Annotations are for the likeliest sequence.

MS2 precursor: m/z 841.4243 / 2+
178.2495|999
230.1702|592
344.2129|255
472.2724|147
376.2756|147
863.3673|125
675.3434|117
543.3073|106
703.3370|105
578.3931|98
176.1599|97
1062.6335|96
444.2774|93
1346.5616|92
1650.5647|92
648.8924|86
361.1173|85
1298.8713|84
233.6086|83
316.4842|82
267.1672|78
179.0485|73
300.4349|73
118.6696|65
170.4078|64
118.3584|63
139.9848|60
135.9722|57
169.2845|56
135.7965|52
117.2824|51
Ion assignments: 376.2756 [y1 +K(tmt)]; 344.2129 [b1 +(tmt)-N]; 472.2724 [b2 +Q]; 543.3073 [b3 +A]; 703.3370 [b4 +C(cam)]; 863.3673 [b5 +C(cam)]; 444.2774 [a2]; 675.3434 [a4]; 230.1702 [whole tag]
First choice: (tmt)-NQAC(cam)C(cam)VQSEK(tmt)
Confidence in the match: 99%
PTMs: a TMT 6/10/11-plex tag on the N-terminus, carbamidomethylation on C4, carbamidomethylation on C5 and a TMT 6/10/11-plex tag on K10 | Calculated monoisotopic mass: 1680.8329 Da | Matched intensity: 39% | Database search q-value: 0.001 | Species: Homo sapiens | Precursor neutral mass: 1680.834 Da | Order not fixed by the main ion series: V6-E9

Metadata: Sample origin: Homo sapiens. Recorded for this sample: material: secretome (cell culture supernatant). The protease here was trypsin. Instrument = Q Exactive.